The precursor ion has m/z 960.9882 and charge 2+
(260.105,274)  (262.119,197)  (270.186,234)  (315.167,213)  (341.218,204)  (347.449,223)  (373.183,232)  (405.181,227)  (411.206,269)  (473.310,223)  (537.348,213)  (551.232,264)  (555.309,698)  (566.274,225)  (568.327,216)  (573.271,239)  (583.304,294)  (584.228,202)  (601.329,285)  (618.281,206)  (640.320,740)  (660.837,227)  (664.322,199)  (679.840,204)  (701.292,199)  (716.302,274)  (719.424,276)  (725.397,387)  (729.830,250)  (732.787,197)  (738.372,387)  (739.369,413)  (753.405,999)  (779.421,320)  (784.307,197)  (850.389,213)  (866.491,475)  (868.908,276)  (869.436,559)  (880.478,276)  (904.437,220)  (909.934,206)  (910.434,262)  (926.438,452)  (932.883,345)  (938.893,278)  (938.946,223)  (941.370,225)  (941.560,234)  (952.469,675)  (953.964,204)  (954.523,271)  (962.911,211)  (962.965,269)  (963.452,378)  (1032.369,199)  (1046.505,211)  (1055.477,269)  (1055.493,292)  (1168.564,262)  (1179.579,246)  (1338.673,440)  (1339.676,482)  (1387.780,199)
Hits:
#1 LANFHGIIESFEQYPR (0.99)
Modifications: none
Chemical formula: C89H129N23O25
Calculated monoisotopic mass: 1919.9530 Da
Mass error: +4.6 ppm
Share of listed intensity explained: 33%
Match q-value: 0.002
Precursor neutral mass: 1919.962 Da
Labelled peaks:
b5-NH3: 566.274
b5: 583.304
b6: 640.320
y11-H2O(2+): 660.837
b12(2+): 679.840
y12(2+): 738.372
b7: 753.405
b8: 866.491
y15(2+): 904.437
y7: 926.438
precursor-NH3(2+): 952.469
y8: 1055.477
y9: 1168.564
y11: 1338.673
y11 iso1: 1339.676

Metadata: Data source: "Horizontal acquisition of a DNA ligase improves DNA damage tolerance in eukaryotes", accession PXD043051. Organism(s): Adineta vaga. Recorded for this sample: material: whole animal soluble protein extract. Digestion: trypsin. Instrument of acquisition: timsTOF Pro.